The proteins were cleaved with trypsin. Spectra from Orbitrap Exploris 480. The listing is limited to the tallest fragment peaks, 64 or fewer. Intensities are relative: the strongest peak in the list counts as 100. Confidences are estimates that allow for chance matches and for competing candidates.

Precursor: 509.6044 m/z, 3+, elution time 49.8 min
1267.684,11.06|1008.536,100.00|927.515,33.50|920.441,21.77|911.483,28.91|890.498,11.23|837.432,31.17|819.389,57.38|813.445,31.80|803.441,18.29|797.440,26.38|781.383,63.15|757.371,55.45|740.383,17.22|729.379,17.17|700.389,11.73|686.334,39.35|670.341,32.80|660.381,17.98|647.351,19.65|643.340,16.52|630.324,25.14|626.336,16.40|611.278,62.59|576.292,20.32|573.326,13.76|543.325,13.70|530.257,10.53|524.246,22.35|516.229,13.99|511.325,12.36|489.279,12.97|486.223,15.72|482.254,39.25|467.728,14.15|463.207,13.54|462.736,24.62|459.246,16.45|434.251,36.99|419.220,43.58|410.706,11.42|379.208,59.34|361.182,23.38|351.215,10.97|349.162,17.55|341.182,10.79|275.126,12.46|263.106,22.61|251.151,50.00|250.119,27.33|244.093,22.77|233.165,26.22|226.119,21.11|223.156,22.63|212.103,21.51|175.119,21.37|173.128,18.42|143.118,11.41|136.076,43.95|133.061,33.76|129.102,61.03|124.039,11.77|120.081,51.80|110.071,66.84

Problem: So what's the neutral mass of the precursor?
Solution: From (m/z − 1.00728) × 3 we get 1525.791 Da.

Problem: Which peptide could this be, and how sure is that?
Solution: {"KLYQNVGLSYGER": "99%"}

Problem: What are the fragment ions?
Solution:
  136.076 Imm-Y
  175.119 y1+
  361.182 y3+
  524.246 y4+
  611.278 y5+
  630.324 b5-NH3+
  647.351 b5+
  781.383 y7+
  803.441 b7+

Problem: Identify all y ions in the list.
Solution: y1, y3, y4, y5 and y7.